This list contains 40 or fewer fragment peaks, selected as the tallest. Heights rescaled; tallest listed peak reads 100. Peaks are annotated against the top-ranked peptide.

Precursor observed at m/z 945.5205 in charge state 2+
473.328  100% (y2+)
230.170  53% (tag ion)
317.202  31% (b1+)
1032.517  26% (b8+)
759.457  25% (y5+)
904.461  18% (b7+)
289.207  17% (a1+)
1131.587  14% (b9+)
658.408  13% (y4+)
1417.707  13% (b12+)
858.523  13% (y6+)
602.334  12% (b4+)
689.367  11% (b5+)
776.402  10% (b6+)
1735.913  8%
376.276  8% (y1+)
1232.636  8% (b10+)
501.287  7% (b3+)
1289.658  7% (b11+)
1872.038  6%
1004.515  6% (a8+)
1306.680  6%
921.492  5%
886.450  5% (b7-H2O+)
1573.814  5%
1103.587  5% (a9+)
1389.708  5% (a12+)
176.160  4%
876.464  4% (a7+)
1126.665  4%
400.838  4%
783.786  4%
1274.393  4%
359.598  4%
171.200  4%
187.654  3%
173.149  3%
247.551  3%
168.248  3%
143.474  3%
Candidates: {"[+229.1629]-SPSTSSQQVTGQPK[+229.1629]": "99%"}
Modifications: a TMT 6/10/11-plex tag on the N-terminus and a TMT 6/10/11-plex tag on K14
Elemental formula: C74[13C]8H138N20[15N]2O28
Precursor error: +0.2 ppm
Cleavages seen: 12 of 13
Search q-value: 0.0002
Organism: Canis lupus
Observed mass: 1889.026 Da
Order taken from the database: P2-S3

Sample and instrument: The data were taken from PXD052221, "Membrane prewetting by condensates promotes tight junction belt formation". The sample comes from Canis lupus familiaris. Sample conditions: strain: MDCK-II. Protein digestion was performed with trypsin. MS used: Orbitrap Fusion Lumos.